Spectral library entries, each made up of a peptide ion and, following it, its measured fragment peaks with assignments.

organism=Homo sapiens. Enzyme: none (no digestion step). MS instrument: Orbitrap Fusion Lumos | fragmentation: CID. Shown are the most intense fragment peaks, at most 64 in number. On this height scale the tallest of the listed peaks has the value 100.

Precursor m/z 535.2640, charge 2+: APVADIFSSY
1) m/z: 151.085 Int.: 5 <b2-H2O>
2) m/z: 165.054 Int.: 4
3) m/z: 178.254 Int.: 2
4) m/z: 178.264 Int.: 6
5) m/z: 182.081 Int.: 17 <y1>
6) m/z: 223.107 Int.: 1
7) m/z: 251.103 Int.: 2 <y2-H2O>
8) m/z: 268.165 Int.: 2 <b3>
9) m/z: 269.113 Int.: 17 <y2>
10) m/z: 299.061 Int.: 5
11) m/z: 320.124 Int.: 1
12) m/z: 338.134 Int.: 3 <y3-H2O>
13) m/z: 339.201 Int.: 3 <b4>
14) m/z: 356.144 Int.: 27 <y3>
15) m/z: 375.765 Int.: 2
16) m/z: 435.721 Int.: 6
17) m/z: 449.774 Int.: 8
18) m/z: 454.229 Int.: 24 <b5>
19) m/z: 467.192 Int.: 1
20) m/z: 476.232 Int.: 2
21) m/z: 484.273 Int.: 2
22) m/z: 485.203 Int.: 4 <y4-H2O>
23) m/z: 490.741 Int.: 1
24) m/z: 492.301 Int.: 5
25) m/z: 497.281 Int.: 2
26) m/z: 499.194 Int.: 2
27) m/z: 503.107 Int.: 2
28) m/z: 503.213 Int.: 43 <y4>
29) m/z: 512.261 Int.: 2
30) m/z: 517.165 Int.: 1
31) m/z: 517.205 Int.: 4
32) m/z: 517.252 Int.: 100
33) m/z: 518.289 Int.: 2
34) m/z: 567.313 Int.: 51 <b6>
35) m/z: 569.271 Int.: 1
36) m/z: 594.329 Int.: 1
37) m/z: 598.286 Int.: 2 <y5-H2O>
38) m/z: 616.297 Int.: 23 <y5>
39) m/z: 644.861 Int.: 2
40) m/z: 645.359 Int.: 3
41) m/z: 714.381 Int.: 43 <b7>
42) m/z: 731.325 Int.: 4 <y6>
43) m/z: 771.380 Int.: 2
44) m/z: 783.404 Int.: 3 <b8-H2O>
45) m/z: 801.413 Int.: 24 <b8>
46) m/z: 802.350 Int.: 2
47) m/z: 802.426 Int.: 7
48) m/z: 803.367 Int.: 1
49) m/z: 852.427 Int.: 1
50) m/z: 870.435 Int.: 14 <b9-H2O>
51) m/z: 888.445 Int.: 41 <b9>
Certainty: 99%

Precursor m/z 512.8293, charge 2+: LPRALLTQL
1) m/z: 151.038 Int.: 2
2) m/z: 151.051 Int.: 2
3) m/z: 151.063 Int.: 7
4) m/z: 151.071 Int.: 16
5) m/z: 151.080 Int.: 9
6) m/z: 151.092 Int.: 2
7) m/z: 178.258 Int.: 100
8) m/z: 202.107 Int.: 3
9) m/z: 230.113 Int.: 2
10) m/z: 242.150 Int.: 2 <y2-H2O>
11) m/z: 243.134 Int.: 2 <y2-NH3>
12) m/z: 284.682 Int.: 2
13) m/z: 323.145 Int.: 4
14) m/z: 341.159 Int.: 2
15) m/z: 361.207 Int.: 6 <y3>
16) m/z: 384.736 Int.: 3
17) m/z: 390.740 Int.: 4
18) m/z: 391.743 Int.: 5
19) m/z: 429.771 Int.: 2
20) m/z: 430.265 Int.: 2
21) m/z: 433.284 Int.: 5
22) m/z: 433.314 Int.: 2
23) m/z: 438.277 Int.: 10 <b4>
24) m/z: 445.946 Int.: 4
25) m/z: 447.283 Int.: 16 <b8 2+>
26) m/z: 451.229 Int.: 3
27) m/z: 451.325 Int.: 17
28) m/z: 456.282 Int.: 1 <y8 2+>
29) m/z: 459.199 Int.: 1
30) m/z: 459.295 Int.: 4
31) m/z: 462.966 Int.: 2
32) m/z: 468.107 Int.: 2
33) m/z: 474.512 Int.: 2
34) m/z: 476.876 Int.: 2
35) m/z: 477.174 Int.: 4
36) m/z: 477.210 Int.: 5
37) m/z: 477.303 Int.: 9
38) m/z: 485.286 Int.: 3
39) m/z: 488.312 Int.: 7
40) m/z: 494.714 Int.: 4
41) m/z: 494.975 Int.: 2
42) m/z: 495.125 Int.: 4
43) m/z: 495.183 Int.: 7
44) m/z: 495.216 Int.: 14
45) m/z: 495.316 Int.: 17
46) m/z: 496.135 Int.: 2
47) m/z: 529.228 Int.: 1
48) m/z: 531.702 Int.: 2
49) m/z: 531.831 Int.: 2
50) m/z: 535.357 Int.: 2
51) m/z: 551.366 Int.: 5 <b5>
52) m/z: 553.921 Int.: 2
53) m/z: 555.774 Int.: 5
54) m/z: 555.880 Int.: 2
55) m/z: 556.219 Int.: 5
56) m/z: 567.364 Int.: 4
57) m/z: 582.903 Int.: 2
58) m/z: 606.698 Int.: 1
59) m/z: 624.195 Int.: 2
60) m/z: 664.450 Int.: 15 <b6>
61) m/z: 685.391 Int.: 2
62) m/z: 725.839 Int.: 2
63) m/z: 765.500 Int.: 13 <b7>
64) m/z: 893.558 Int.: 3 <b8>
Certainty: 99%

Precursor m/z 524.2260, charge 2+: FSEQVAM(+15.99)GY
1) m/z: 151.033 Int.: 1
2) m/z: 151.056 Int.: 1
3) m/z: 151.067 Int.: 9
4) m/z: 151.079 Int.: 8
5) m/z: 178.250 Int.: 5
6) m/z: 178.259 Int.: 100
7) m/z: 182.081 Int.: 2 <y1>
8) m/z: 184.073 Int.: 1
9) m/z: 202.108 Int.: 6
10) m/z: 239.103 Int.: 4 <y2>
11) m/z: 301.187 Int.: 4
12) m/z: 319.141 Int.: 1
13) m/z: 324.217 Int.: 8
14) m/z: 386.139 Int.: 7 <y3>
15) m/z: 395.094 Int.: 4
16) m/z: 402.213 Int.: 9
17) m/z: 433.247 Int.: 2
18) m/z: 434.033 Int.: 4
19) m/z: 439.211 Int.: 2
20) m/z: 446.069 Int.: 5
21) m/z: 449.973 Int.: 1
22) m/z: 457.175 Int.: 29 <y4>
23) m/z: 457.210 Int.: 2
24) m/z: 459.232 Int.: 1
25) m/z: 463.293 Int.: 1
26) m/z: 488.227 Int.: 2
27) m/z: 492.209 Int.: 5 <b4>
28) m/z: 500.329 Int.: 1
29) m/z: 500.459 Int.: 2
30) m/z: 502.732 Int.: 4
31) m/z: 503.262 Int.: 1
32) m/z: 505.751 Int.: 1
33) m/z: 505.993 Int.: 2
34) m/z: 506.036 Int.: 1
35) m/z: 506.170 Int.: 2
36) m/z: 506.233 Int.: 4
37) m/z: 506.272 Int.: 10
38) m/z: 506.363 Int.: 8
39) m/z: 506.717 Int.: 1
40) m/z: 508.103 Int.: 2
41) m/z: 518.250 Int.: 2
42) m/z: 519.004 Int.: 1
43) m/z: 536.797 Int.: 4
44) m/z: 539.853 Int.: 2
45) m/z: 544.982 Int.: 1
46) m/z: 545.831 Int.: 1
47) m/z: 546.155 Int.: 1
48) m/z: 549.999 Int.: 1
49) m/z: 556.245 Int.: 5 <y5>
50) m/z: 556.697 Int.: 2
51) m/z: 560.806 Int.: 1
52) m/z: 574.253 Int.: 1 <b5-NH3>
53) m/z: 579.231 Int.: 1
54) m/z: 582.497 Int.: 2
55) m/z: 591.276 Int.: 25 <b5>
56) m/z: 596.707 Int.: 1
57) m/z: 643.309 Int.: 2
58) m/z: 662.316 Int.: 11 <b6>
59) m/z: 663.841 Int.: 2
60) m/z: 791.467 Int.: 1
61) m/z: 809.349 Int.: 6 <b7>
62) m/z: 837.437 Int.: 1
63) m/z: 866.367 Int.: 2 <b8>
64) m/z: 877.411 Int.: 2
Certainty: 99%

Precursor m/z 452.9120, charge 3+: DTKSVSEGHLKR
1) m/z: 129.102 Int.: 1
2) m/z: 151.055 Int.: 1
3) m/z: 151.059 Int.: 1
4) m/z: 151.070 Int.: 24
5) m/z: 151.077 Int.: 14
6) m/z: 151.083 Int.: 3
7) m/z: 151.091 Int.: 1
8) m/z: 151.096 Int.: 2
9) m/z: 175.119 Int.: 2 <y1>
10) m/z: 178.258 Int.: 100
11) m/z: 230.150 Int.: 4
12) m/z: 237.134 Int.: 1
13) m/z: 275.124 Int.: 1
14) m/z: 289.078 Int.: 1
15) m/z: 303.214 Int.: 1 <y2>
16) m/z: 305.693 Int.: 18 <y5 2+>
17) m/z: 327.167 Int.: 1 <b3-H2O>
18) m/z: 356.792 Int.: 3
19) m/z: 374.883 Int.: 1
20) m/z: 375.211 Int.: 2
21) m/z: 380.888 Int.: 6 <y10 3+>
22) m/z: 406.205 Int.: 2
23) m/z: 406.881 Int.: 1
24) m/z: 408.566 Int.: 6
25) m/z: 408.900 Int.: 6
26) m/z: 413.729 Int.: 6 <y7 2+>
27) m/z: 414.570 Int.: 58 <y11 3+>
28) m/z: 416.298 Int.: 5 <y3>
29) m/z: 419.526 Int.: 1
30) m/z: 427.076 Int.: 1
31) m/z: 432.563 Int.: 1
32) m/z: 434.942 Int.: 2
33) m/z: 435.233 Int.: 1
34) m/z: 440.559 Int.: 1
35) m/z: 440.907 Int.: 3
36) m/z: 441.236 Int.: 4
37) m/z: 463.266 Int.: 6 <y8 2+>
38) m/z: 470.767 Int.: 1
39) m/z: 475.794 Int.: 1
40) m/z: 475.829 Int.: 1
41) m/z: 480.394 Int.: 2
42) m/z: 489.455 Int.: 1
43) m/z: 493.259 Int.: 6
44) m/z: 496.860 Int.: 1
45) m/z: 497.060 Int.: 1
46) m/z: 497.260 Int.: 1
47) m/z: 497.772 Int.: 1 <y9-H2O 2+>
48) m/z: 506.780 Int.: 55 <y9 2+>
49) m/z: 517.275 Int.: 2
50) m/z: 519.273 Int.: 1
51) m/z: 531.279 Int.: 1 <b5>
52) m/z: 534.298 Int.: 1
53) m/z: 541.289 Int.: 1
54) m/z: 549.783 Int.: 1
55) m/z: 559.299 Int.: 3
56) m/z: 559.795 Int.: 5
57) m/z: 560.295 Int.: 6
58) m/z: 570.828 Int.: 14 <y10 2+>
59) m/z: 576.804 Int.: 3
60) m/z: 581.056 Int.: 7
61) m/z: 581.307 Int.: 10
62) m/z: 591.812 Int.: 2 <b11 2+>
63) m/z: 686.165 Int.: 1
Certainty: 99%